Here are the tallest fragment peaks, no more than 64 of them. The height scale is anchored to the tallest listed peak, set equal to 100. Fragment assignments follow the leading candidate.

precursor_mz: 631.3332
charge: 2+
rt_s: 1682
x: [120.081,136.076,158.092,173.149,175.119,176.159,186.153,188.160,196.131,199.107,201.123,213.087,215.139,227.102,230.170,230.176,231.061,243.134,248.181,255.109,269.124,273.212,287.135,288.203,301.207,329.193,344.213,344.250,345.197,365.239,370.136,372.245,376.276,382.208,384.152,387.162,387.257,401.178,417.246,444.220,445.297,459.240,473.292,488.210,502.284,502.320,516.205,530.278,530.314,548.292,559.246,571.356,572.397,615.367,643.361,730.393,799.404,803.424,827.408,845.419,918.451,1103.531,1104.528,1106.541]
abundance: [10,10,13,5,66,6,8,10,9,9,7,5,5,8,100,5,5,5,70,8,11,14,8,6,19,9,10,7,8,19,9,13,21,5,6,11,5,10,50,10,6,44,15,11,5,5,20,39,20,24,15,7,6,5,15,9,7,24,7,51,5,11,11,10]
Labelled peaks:
- y1-NH3, 158.092
- y1, 175.119
- cleaved tag, 230.170
- y2-NH3, 287.135
- b1, 344.213
- y3, 417.246
- b2, 459.240
- a3, 502.284
- b3, 530.278
- a4, 615.367
- b4, 643.361
- b5, 730.393
- y7, 803.424
- b6-H2O, 827.408
- b6, 845.419
- y8, 918.451
Peptide candidates:
- [TMT6plex]-NDALSDLER, probability 0.99
Monoisotopic mass: 1260.6513 Da
Precursor error: +0.4 ppm
Backbone bonds with an ion: 7 of 8
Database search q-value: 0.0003
Species: Rattus norvegicus
Order not shown by the fragments: L7-E8

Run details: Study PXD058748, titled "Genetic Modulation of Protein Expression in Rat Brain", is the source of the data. The sample was taken from Rattus norvegicus. Protease used: trypsin. Acquisition details: instrument Orbitrap Fusion, fragmentation HCD.